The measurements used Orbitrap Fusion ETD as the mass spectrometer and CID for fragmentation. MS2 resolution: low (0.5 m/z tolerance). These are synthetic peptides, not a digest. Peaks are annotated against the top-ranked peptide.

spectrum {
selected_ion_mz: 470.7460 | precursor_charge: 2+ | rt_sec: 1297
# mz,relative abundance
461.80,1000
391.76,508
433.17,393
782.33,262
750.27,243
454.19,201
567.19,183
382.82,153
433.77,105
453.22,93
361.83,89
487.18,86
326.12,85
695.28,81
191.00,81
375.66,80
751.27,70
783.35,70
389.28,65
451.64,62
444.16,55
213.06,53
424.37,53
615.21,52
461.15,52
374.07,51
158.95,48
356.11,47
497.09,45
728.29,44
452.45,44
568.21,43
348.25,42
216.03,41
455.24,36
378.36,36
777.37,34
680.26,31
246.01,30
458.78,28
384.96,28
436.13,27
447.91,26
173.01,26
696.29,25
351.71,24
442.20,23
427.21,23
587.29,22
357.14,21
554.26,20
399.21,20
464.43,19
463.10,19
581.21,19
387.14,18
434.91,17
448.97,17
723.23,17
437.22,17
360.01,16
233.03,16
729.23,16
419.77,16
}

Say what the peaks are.
461.80 precursor-H2O^2+; 391.76 y(7)^2+; 433.17 b(8)^2+; 782.33 y(7); 454.19 y(4); 567.19 y(5); 382.82 y(7)-H2O^2+; 487.18 b(5); 326.12 y(3); 695.28 y(6); 783.35 y(7) M+1; 213.06 y(2); 615.21 b(6); 374.07 b(4); 158.95 b(2); 356.11 b(4)-H2O; 728.29 b(7); 568.21 y(5) M+1; 455.24 y(4) M+1; 246.01 b(3); 436.13 y(4)-H2O; 696.29 y(6) M+1; 587.29 a(6); 729.23 b(7) M+1

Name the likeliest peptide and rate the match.
SASQLQIHG
P(correct): 0.99

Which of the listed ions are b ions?
b2, b3, b4, b5, b6, b7 and b8.

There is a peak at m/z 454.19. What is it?
m/z 454.19, ion y(4), the last 4 residues (QIHG), charge 1+.

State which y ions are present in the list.
y2, y3, y4, y5, y6 and y7.